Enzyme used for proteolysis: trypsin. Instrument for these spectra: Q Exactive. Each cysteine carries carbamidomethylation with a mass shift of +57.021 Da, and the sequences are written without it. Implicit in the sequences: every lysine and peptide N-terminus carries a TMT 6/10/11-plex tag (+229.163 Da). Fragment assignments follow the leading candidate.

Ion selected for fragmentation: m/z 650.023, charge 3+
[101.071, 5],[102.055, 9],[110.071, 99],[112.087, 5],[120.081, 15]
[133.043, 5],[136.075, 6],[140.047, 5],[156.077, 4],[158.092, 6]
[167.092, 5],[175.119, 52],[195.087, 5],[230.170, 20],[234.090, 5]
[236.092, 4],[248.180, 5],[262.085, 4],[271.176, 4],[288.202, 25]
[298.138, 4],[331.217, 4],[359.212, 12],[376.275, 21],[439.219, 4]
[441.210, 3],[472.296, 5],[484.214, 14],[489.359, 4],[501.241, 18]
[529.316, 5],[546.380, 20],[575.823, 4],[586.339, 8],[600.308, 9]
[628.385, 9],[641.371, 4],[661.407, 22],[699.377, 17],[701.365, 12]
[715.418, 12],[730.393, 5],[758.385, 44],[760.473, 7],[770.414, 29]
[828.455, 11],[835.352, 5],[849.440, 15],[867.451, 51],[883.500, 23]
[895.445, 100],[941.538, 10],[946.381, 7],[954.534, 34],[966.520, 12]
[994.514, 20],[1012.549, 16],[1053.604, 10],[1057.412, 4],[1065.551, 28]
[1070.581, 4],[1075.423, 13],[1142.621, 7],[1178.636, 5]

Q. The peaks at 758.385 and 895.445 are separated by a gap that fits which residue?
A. The spacing of 137.060 matches histidine (H), whose residue mass is 137.059.

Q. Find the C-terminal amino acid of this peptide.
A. Arginine (R).

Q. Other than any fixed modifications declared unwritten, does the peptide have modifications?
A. Yes, the peptide bears deamidation on N4.

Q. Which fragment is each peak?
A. 175.12 is y1 +R | 501.24 is y4 +PND | 600.31 is y5 +V | 699.38 is y6 +V | 770.41 is y7 +A | 883.50 is y8 +I | 954.53 is y9 +A | 1053.60 is y10 +V | 586.34 is b3 +LNE | 701.37 is b4 +N[Deamidated] | 758.39 is b5 +G | 895.45 is b6 +H | 994.51 is b7 +V | 1065.55 is b8 +A | 1178.64 is b9 +I | 158.09 is y1-NH3 | 484.21 is y4-NH3 | 439.22 is b6-H2O++ | 730.39 is a5 | 867.45 is a6 | 966.52 is a7 | 167.09 is int. GH-CO | 195.09 is int. GH | 102.06 is imm E | 110.07 is imm H | 112.09 is imm R-NH3 | 230.17 is cleaved tag

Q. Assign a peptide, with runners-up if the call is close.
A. LNEN[Deamidated]GHVAIAVVPNDR - almost certain

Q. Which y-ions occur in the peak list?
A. y1, y4, y5, y6, y7, y8, y9 and y10.

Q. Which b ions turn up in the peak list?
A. b3, b4, b5, b6, b7, b8 and b9.